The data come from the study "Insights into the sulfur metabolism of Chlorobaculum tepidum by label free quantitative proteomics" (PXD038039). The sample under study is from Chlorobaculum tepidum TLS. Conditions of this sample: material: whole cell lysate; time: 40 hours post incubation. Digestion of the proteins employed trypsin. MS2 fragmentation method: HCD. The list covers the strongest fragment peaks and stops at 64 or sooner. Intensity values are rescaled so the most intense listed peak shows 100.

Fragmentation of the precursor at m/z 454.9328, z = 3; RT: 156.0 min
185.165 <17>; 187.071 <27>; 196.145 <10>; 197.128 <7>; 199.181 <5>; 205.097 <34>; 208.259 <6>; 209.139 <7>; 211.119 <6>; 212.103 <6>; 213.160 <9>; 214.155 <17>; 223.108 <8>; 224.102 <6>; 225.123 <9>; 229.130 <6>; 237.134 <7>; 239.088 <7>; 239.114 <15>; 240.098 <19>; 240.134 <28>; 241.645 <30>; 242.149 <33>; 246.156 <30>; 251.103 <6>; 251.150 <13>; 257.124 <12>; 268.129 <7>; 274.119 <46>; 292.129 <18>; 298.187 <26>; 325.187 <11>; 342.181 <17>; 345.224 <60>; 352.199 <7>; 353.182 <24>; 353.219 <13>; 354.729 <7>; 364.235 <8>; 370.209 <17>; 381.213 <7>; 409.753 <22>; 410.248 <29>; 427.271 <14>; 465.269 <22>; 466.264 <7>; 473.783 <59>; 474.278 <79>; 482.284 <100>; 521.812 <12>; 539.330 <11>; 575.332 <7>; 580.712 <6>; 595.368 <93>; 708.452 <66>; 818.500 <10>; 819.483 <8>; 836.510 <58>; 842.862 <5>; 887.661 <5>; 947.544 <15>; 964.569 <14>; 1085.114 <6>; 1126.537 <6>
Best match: EGVIQQILHVAR
ID confidence: secure, 99%
Modified residues: none | Formula: C60H103N19O17 | Precursor error: -1.0 ppm | Matched intensity: 62% | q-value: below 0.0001 | Protein: Alpha-amylase family protein (CT0304, Q8KFM2) | Location: 508-519 | Protein's organism: Chlorobaculum tepidum | Observed mass: 1361.777 Da | Residues whose order the peaks leave open: E1-G2, A11-R12
Fragment assignments:
y4: 482.284
y5: 595.368
y8-NH3(2+): 474.278
y6: 708.452
y3: 345.224
y7: 836.510
IQ internal: 242.149
y2: 246.156
y4(2+): 241.645
y7-NH3(2+): 410.248
b2: 187.071
y5(2+): 298.187
IQQ internal: 370.209
IQ-CO internal: 214.155
VI-CO internal: 185.165
y8-NH3: 947.544
y8: 964.569
LH internal: 251.150
QQ internal: 257.124
y9(2+): 539.330
VI internal: 213.160
ILH internal: 364.235
y7-NH3: 819.483
HV internal: 237.134
y6(2+): 354.729
b3-H2O: 268.129
HV-CO internal: 209.139
b4-H2O: 381.213
y2-NH3: 229.130